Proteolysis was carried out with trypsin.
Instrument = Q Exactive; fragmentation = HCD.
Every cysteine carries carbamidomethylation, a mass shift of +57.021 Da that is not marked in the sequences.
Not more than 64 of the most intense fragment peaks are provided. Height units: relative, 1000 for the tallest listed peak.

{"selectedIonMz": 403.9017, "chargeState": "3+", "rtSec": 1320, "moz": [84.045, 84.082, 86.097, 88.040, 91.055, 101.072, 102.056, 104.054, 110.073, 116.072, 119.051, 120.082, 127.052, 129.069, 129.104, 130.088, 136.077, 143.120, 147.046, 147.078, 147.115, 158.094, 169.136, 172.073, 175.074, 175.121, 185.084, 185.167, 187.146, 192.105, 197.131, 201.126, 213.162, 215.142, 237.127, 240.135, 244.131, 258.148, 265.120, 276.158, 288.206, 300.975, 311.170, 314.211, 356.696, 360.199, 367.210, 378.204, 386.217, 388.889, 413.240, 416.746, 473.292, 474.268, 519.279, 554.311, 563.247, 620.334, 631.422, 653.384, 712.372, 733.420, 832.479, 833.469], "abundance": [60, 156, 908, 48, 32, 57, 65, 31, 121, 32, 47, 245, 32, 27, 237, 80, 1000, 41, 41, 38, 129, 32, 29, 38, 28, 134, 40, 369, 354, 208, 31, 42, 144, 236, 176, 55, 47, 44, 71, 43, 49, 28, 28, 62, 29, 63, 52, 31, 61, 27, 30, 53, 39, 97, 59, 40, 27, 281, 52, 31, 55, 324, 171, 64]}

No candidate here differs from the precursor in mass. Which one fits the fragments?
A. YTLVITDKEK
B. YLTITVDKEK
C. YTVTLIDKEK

A fits best. Matched fragment ions of the b and y series: 11 for A, 7 for B and 5 for C.

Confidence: firm, 99%
Marked peaks: y1+ 147.115, y2+ 276.158, y4+ 519.279, y5+ 620.334, y6+ 733.420, y6++ 367.210, y7+ 832.479, y7++ 416.746, y8++ 473.292, b2+ 265.120, b3+ 378.204, y1-H2O+ 129.104, y1-NH3+ 130.088, y2-H2O+ 258.148, b3-H2O+ 360.199, a2+ 237.127, internal-LV-CO 185.167, internal-TL-CO 187.146, internal-TL-H2O 197.131, internal-LV 213.162, internal-TL 215.142, internal-DK 244.131, internal-TLV 314.211, imm E-H2O 84.045, imm K-NH3 84.082, imm L/I 86.097, imm D 88.040, imm E 102.056, imm Y 136.077